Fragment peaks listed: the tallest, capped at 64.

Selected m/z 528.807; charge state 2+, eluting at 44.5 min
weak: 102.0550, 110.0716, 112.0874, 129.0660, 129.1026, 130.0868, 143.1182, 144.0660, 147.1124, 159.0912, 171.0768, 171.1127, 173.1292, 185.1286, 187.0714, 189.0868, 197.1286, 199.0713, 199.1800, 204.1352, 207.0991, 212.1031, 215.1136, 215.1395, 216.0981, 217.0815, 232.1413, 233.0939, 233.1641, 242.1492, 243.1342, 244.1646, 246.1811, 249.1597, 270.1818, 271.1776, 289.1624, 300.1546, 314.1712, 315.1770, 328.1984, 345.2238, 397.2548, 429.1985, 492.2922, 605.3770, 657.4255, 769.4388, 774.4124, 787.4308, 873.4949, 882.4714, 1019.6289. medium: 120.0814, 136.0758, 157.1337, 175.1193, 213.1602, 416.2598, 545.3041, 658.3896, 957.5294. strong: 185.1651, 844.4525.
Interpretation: VIGELEALGR (confidence 99%)
PTMs: none | Matched intensity: 69% | Cleavages seen: 9 of 9 | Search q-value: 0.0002 | Source protein: Glycine reductase complex proprotein (TPE_0063, S6A2E9) | Protein positions: 385-394 | Neutral mass: 1055.599 Da | Order not fixed by the main ion series: none
Peak labels: y1 (175.1193), y2 (232.1413), y3 (345.2238), y4 (416.2598), y5 (545.3041), y6 (658.3896), y7 (787.4308), y8 (844.4525), y9 (957.5294), b2 (213.1602), b3 (270.1818), y2-17 (215.1136), y3-17 (328.1984), a2 (185.1651), internal IG-28 (143.1182), internal AL-28 (157.1337), internal IG (171.1127), internal AL (185.1286), internal GE (187.0714), internal EL-28 (215.1395), internal ALG (242.1492), internal EL (243.1342), internal IGE (300.1546), internal LEA (314.1712), internal GELE (429.1985), immonium E (102.0550), immonium R-17 (112.0874)

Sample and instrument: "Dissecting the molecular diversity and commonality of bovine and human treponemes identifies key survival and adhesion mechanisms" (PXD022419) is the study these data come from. Sample details: organism: Treponema pedis; material: cell pellet. Enzyme used for proteolysis: trypsin. Note that the instrument was Q Exactive.